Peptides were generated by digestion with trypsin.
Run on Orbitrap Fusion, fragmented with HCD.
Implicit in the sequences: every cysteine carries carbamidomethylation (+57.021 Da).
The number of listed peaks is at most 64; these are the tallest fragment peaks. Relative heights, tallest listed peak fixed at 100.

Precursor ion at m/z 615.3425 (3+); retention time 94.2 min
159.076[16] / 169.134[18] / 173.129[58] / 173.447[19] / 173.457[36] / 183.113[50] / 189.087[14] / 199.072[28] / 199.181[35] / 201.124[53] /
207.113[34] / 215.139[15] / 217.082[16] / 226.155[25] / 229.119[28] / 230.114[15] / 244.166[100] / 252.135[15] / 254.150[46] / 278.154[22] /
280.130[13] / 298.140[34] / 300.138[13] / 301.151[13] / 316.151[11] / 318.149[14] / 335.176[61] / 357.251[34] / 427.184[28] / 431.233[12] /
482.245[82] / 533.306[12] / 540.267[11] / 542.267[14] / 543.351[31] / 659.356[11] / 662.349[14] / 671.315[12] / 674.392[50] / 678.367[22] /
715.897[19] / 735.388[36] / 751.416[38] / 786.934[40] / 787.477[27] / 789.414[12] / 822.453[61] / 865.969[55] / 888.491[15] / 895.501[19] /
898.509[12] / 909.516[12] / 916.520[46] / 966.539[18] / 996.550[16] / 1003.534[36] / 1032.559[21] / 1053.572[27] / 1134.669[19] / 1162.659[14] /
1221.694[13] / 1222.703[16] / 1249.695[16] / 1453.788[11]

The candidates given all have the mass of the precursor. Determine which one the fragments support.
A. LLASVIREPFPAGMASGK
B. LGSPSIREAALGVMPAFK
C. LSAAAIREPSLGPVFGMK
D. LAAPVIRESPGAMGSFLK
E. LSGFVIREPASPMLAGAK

C

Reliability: secure, 99%
Identified fragments: 159.076: SA internal; 173.129: a2; 183.113: b2-H2O; 201.124: b2; 230.114: SAA internal; 244.166: a3; 254.150: b3-H2O; 278.154: y2; 301.151: SAAA internal; 318.149: y3-NH3; 335.176: y3; 482.245: y4; 659.356: y12(2+); 678.367: y6; 715.897: y13(2+); 735.388: y7; 751.416: y14(2+); 786.934: y15(2+); 822.453: y16(2+); 865.969: y17(2+); 909.516: b9; 996.550: b10; 1032.559: y10
Apparently also in the isolation window: ESVELMSVLPK, 2+, precursor 616.33. Ions: 217.082: b2; 316.151: b3; 357.251: y3; 543.351: y5; 674.392: y6; 787.477: y7; 916.520: y8